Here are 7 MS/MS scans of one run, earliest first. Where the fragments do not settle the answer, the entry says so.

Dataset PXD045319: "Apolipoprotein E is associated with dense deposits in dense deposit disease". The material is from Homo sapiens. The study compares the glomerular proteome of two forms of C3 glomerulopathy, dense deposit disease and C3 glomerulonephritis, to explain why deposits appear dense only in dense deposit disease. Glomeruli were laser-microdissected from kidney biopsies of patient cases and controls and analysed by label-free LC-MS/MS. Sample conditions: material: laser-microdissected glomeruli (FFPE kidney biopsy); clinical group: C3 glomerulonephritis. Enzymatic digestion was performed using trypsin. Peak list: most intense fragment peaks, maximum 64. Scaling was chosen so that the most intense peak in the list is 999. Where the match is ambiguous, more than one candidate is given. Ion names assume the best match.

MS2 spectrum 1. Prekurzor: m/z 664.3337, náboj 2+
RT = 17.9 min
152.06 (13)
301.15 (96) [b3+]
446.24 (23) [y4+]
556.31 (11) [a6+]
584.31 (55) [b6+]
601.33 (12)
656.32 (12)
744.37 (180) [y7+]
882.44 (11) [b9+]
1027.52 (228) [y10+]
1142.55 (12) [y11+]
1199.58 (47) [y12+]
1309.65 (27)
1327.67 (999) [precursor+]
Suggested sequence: KGDP(ox)GLP(ox)GQP(ox)GTR
P(correct): 40%
Other possibilities: none found
Observed mass: 1326.653 Da

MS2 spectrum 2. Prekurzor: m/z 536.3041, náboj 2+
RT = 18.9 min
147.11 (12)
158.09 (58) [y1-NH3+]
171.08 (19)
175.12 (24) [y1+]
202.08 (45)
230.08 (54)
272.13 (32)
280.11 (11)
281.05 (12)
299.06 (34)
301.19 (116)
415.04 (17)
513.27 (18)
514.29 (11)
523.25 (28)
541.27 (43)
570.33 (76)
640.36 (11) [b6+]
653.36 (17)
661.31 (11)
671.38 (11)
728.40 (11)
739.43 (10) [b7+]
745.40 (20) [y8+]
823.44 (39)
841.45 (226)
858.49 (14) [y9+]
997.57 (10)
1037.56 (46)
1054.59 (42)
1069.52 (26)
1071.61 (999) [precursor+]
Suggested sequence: (cam)-RLGGQAVGTR
P(correct): 70%
Other possibilities: none found
Observed mass: 1070.594 Da

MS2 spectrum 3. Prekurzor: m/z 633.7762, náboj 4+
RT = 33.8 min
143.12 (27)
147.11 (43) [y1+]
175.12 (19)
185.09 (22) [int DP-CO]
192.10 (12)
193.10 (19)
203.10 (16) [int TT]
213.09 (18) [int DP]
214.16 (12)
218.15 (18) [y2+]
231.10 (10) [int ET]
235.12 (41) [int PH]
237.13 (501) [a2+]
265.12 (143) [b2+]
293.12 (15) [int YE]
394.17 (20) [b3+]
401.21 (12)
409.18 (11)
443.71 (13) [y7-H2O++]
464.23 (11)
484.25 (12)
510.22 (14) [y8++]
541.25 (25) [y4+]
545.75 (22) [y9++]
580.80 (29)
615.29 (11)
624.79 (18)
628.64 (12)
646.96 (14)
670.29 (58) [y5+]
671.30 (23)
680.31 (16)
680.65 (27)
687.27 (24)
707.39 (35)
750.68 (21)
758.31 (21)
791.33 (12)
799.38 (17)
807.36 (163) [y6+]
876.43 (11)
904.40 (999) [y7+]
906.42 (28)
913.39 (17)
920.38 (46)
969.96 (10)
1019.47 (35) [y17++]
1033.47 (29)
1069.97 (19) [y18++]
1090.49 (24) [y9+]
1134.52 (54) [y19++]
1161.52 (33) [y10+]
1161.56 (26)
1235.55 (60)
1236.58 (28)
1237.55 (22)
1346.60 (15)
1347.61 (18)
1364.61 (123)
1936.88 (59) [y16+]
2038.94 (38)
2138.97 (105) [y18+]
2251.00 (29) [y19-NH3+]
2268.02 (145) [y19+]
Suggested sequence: TYETTLEK(me)C(cam)C(cam)AAADPHEC(cam)YAK
P(correct): 70%
Other possibilities: TYETTLE(me)KC(cam)C(cam)AAADPHEC(cam)YAK (confidence 20%)
Localization is not certain.
Protein: Albumin (ALB, P02768)
Position in protein: 376-396
Observed mass: 2531.076 Da

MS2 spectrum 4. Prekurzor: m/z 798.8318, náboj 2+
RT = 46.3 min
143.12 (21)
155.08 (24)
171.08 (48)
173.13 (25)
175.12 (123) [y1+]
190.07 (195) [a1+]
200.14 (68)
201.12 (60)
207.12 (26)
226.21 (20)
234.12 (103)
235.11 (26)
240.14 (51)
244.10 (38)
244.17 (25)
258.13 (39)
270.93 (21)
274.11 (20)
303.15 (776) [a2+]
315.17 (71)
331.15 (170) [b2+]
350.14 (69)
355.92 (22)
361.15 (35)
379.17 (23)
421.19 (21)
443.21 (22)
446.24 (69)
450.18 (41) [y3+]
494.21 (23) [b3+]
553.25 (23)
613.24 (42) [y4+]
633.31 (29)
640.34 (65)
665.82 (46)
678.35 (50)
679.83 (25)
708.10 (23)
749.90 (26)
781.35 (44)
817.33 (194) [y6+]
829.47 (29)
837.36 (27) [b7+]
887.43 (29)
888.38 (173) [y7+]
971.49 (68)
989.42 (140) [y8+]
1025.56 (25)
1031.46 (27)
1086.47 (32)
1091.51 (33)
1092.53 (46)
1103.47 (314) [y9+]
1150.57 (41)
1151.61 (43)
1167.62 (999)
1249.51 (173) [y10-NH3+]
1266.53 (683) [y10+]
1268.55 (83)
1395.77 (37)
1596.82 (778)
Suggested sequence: (cam)-C(cam)IYNTAGFYC(cam)DR
P(correct): 70%
Other possibilities: none found
Observed mass: 1595.649 Da

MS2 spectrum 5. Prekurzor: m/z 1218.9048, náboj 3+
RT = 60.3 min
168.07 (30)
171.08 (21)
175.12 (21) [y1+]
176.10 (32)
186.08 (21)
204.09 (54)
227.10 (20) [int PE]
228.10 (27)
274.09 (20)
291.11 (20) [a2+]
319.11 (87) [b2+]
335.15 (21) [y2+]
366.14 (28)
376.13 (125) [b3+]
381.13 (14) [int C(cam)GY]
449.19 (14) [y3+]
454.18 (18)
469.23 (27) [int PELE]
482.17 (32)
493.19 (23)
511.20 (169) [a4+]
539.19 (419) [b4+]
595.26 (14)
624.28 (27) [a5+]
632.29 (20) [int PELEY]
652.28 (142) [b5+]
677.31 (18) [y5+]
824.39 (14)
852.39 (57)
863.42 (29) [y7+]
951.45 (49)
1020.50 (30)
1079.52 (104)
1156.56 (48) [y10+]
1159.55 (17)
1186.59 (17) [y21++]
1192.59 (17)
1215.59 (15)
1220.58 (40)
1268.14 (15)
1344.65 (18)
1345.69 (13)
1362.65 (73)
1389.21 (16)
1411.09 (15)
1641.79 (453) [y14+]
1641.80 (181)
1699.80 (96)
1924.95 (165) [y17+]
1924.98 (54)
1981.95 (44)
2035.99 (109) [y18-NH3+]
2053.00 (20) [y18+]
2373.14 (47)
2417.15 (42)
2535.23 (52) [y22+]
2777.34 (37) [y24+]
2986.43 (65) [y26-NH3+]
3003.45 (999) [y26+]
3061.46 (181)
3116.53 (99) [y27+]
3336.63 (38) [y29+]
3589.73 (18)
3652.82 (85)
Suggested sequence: (cam)-TC(cam)GYIPELEYGYVQPSVPPYQHGVSVEVNC(cam)R
P(correct): 85%
Other possibilities: none found
Modifications: carbamidomethylation on the N-terminus, carbamidomethylation on C2 and carbamidomethylation on C30
Molecular formula: C162H240N42O51S2
Protein: Complement factor H-related protein 5 (CFHR5, Q9BXR6)
Position in protein: 268-298
Observed mass: 3653.693 Da

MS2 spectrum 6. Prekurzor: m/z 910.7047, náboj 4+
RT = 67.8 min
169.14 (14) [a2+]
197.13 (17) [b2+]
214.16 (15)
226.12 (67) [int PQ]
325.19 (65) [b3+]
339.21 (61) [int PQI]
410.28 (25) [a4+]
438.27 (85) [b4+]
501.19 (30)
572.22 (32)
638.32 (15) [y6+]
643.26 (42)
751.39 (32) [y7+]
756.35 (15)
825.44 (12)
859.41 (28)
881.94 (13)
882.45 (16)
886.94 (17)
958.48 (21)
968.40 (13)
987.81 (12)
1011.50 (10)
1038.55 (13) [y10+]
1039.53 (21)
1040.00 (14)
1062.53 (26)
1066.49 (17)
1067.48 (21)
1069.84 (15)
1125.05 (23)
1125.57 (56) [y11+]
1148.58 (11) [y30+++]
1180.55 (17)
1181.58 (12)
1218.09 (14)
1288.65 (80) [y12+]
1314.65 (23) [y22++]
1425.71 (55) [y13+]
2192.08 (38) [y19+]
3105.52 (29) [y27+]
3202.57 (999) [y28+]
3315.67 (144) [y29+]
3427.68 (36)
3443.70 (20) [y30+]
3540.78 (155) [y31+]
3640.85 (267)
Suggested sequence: VPQIPFGSSVH(cam)IEPYTELYHYSTSVITSSSTR
P(correct): 25%
Other possibilities: VPQIPFGSSVHIEPYTE(cam)LYHYSTSVITSSSTR (confidence 10%)
Localization is not certain.
Observed mass: 3638.790 Da

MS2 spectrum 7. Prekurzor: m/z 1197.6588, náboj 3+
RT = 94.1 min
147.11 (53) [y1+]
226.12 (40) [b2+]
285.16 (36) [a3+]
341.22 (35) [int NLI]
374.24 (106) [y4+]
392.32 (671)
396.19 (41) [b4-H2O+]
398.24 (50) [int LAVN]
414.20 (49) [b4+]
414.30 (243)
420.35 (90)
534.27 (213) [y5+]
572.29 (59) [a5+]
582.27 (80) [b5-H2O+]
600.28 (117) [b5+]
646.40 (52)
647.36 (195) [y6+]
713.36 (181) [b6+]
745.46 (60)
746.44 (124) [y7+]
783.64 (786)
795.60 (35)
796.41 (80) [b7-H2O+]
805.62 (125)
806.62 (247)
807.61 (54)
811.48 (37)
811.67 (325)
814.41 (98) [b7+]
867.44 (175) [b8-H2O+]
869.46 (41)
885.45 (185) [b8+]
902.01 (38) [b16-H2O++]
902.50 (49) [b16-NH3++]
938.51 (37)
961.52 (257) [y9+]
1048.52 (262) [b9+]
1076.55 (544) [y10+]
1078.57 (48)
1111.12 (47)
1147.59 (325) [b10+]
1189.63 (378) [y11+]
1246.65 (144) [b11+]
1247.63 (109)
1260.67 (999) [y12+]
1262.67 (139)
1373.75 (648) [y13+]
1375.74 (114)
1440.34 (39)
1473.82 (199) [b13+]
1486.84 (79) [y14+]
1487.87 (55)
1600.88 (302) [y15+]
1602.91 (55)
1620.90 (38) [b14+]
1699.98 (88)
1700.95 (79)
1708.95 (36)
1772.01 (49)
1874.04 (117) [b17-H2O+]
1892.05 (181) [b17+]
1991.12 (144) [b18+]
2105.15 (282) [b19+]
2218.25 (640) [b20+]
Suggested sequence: (cam)-APSTWLTAYVVKVFSLAVNLIAIDSQVLC(cam)GAVK
P(correct): 75%
Other possibilities: none found
Observed mass: 3589.955 Da